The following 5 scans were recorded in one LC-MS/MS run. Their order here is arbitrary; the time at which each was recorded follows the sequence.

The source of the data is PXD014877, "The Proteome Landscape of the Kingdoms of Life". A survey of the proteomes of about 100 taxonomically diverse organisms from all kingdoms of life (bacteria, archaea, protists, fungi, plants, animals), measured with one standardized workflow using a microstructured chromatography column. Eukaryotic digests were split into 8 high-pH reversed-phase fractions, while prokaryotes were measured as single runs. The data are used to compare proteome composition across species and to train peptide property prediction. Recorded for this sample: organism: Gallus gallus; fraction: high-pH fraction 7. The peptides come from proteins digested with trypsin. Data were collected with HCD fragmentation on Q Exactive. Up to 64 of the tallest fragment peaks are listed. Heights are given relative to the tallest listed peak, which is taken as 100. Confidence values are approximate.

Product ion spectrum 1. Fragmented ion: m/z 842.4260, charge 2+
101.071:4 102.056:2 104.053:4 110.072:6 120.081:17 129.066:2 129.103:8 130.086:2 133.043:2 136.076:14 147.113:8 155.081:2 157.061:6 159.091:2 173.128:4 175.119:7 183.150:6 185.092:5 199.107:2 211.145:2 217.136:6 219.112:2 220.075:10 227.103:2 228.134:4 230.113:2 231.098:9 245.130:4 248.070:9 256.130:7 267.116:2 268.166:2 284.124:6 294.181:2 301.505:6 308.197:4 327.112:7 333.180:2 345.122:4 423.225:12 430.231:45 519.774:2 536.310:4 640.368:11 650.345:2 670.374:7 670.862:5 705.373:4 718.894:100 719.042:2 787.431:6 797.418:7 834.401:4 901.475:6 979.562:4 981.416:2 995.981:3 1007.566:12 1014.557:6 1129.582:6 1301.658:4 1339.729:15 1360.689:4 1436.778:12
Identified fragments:
  147.113 y1+ +K
  333.180 y3+ +GE
  430.231 y4+ +P
  640.368 y6+ +PL
  787.431 y7+ +F
  901.475 y8+ +N
  1014.557 y9+ +L
  1129.582 y10+ +D
  1339.729 y12+ +PL
  670.374 y12++
  1436.778 y13+ +P
  718.894 y13++
  248.070 b2+ +C(+57.02)S
  345.122 b3+ +P
  129.103 y1-H2O+
  130.086 y1-NH3+
  327.112 b3-H2O+
  133.043 a1+
  220.075 a2+
  155.081 int(PG)
  183.150 int(PL-CO)
  185.092 int(SP)
  211.145 int(PL)
  228.134 int(LN)
  245.130 int(FP)
  268.166 int(LPG)
  284.124 int(PGE)
  308.197 int(PPL)
  423.225 int(PPLD)
  536.310 int(PPLDL)
  102.056 E immonium
  120.081 F immonium
Leading candidate: C(+57.02)SPPLDLNFPLPGEK (99%)
Elution time: 172.4 minutes

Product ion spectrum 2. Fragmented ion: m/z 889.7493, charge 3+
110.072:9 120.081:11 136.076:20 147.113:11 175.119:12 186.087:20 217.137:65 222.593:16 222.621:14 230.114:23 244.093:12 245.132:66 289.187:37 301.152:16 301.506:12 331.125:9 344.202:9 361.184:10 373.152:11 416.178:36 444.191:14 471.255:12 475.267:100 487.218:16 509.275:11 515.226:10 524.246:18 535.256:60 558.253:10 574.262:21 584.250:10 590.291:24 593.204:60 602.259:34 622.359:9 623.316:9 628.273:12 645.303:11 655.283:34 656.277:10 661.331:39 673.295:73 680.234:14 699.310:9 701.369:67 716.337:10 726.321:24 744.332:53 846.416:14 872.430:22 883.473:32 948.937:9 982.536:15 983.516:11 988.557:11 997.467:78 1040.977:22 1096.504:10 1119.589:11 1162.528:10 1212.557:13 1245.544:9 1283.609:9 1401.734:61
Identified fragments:
  175.119 y1+ +R
  361.184 y3+ +GE
  524.246 y4+ +Y
  623.316 y5+ +V
  883.473 y7+ +FL
  982.536 y8+ +V
  1119.589 y9+ +H
  1401.734 y12+ +PGQ
  701.369 y12++
  948.937 y16++
  997.467 y17++ +P
  1040.977 y18++ +S
  1162.528 y20++ +DQ
  245.132 b2+ +ML
  344.202 b3+ +V
  1096.504 y19-NH3++
  217.137 a2+
  331.125 int(DQS)
  593.204 int(PGC(+57.02)YD)
  110.072 H immonium
  120.081 F immonium
  136.076 Y immonium
Leading candidate: MLVDQSPGC(+57.02)YDPGQHVFLVYGER (99%)
Elution time: 145.1 minutes

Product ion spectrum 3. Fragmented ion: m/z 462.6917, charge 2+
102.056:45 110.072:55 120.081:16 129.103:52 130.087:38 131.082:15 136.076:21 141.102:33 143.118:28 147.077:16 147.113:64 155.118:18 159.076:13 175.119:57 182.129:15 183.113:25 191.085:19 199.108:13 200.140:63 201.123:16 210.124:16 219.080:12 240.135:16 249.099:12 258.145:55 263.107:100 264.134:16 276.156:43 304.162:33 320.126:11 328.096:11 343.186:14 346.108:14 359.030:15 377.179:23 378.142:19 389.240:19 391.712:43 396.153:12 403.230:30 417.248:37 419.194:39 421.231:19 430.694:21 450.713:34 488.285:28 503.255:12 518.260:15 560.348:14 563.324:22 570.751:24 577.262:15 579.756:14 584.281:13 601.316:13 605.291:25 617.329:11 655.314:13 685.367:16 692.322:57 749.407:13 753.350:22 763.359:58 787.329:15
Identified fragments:
  147.113 y1+ +K
  276.156 y2+ +E
  577.262 y4+ +WD
  219.080 b2+ +M(+15.99)A
  129.103 y1-H2O+
  130.087 y1-NH3+
  258.145 y2-H2O+
  191.085 a2+
  320.126 a3+
  430.694 precursor-CH4SO++
  102.056 E immonium
Leading candidate: M(+15.99)AEWDEK (98%)
Elution time: 35.0 minutes

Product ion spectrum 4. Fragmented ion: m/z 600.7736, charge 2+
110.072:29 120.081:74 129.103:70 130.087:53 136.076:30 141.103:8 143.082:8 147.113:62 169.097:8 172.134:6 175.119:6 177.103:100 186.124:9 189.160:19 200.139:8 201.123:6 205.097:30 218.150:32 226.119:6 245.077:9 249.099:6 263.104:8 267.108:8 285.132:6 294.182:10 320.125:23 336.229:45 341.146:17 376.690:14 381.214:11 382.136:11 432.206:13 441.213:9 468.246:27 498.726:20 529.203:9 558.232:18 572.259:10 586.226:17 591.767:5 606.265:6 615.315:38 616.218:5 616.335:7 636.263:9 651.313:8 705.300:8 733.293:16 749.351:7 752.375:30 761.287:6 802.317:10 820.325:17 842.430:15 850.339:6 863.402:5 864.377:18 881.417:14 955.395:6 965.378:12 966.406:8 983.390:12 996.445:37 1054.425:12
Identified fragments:
  147.113 y1+ +K
  218.150 y2+ +A
  381.214 y3+ +Y
  468.246 y4+ +S
  615.315 y5+ +F
  752.375 y6+ +H
  376.690 y6++
  881.417 y7+ +E
  441.213 y7++
  996.445 y8+ +D
  498.726 y8++
  572.259 y9++ +F
  205.097 b2+ +GF
  320.125 b3+ +D
  586.226 b5+ +EH
  733.293 b6+ +F
  820.325 b7+ +S
  983.390 b8+ +Y
  1054.425 b9+ +A
  129.103 y1-H2O+
  130.087 y1-NH3+
  200.139 y2-H2O+
  201.123 y2-NH3+
  863.402 y7-H2O+
  432.206 y7-H2O++
  802.317 b7-H2O+
  965.378 b8-H2O+
  177.103 a2+
  558.232 a5+
  705.300 a6+
  955.395 a8+
  591.767 precursor-H2O++
  245.077 int(DE)
  249.099 int(EH-H2O)
  263.104 int(FD)
  267.108 int(EH)
  382.136 int(DEH)
  529.203 int(FDEH)
  110.072 H immonium
  120.081 F immonium
  136.076 Y immonium
Leading candidate: GFDEHFSYAK (90%)
Elution time: 123.9 minutes

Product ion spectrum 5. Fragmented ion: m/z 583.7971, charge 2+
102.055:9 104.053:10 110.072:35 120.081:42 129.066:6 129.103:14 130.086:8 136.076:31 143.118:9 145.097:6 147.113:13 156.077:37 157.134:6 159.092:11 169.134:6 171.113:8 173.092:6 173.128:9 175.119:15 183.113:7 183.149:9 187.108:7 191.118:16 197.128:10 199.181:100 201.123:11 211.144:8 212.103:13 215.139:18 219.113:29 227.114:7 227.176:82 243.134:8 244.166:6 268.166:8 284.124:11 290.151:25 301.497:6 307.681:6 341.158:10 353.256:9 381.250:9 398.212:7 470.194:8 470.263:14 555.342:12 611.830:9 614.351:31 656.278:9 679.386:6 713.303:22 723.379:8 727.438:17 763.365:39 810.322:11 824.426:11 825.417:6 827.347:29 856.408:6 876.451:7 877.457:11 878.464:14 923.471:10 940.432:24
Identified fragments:
  156.077 y1+ +H
  227.114 y2+ +A
  341.158 y3+ +N
  470.194 y4+ +E
  656.278 y5+ +W
  713.303 y6+ +G
  827.347 y7+ +N
  940.432 y8+ +L
  227.176 b2+ +LL
  810.322 y7-NH3+
  679.386 b6-H2O+
  923.471 b8-NH3+
  199.181 a2+
  102.055 E immonium
  110.072 H immonium
  159.092 W immonium
Leading candidate: LLLNGWENAH (90%)
Elution time: 117.6 minutes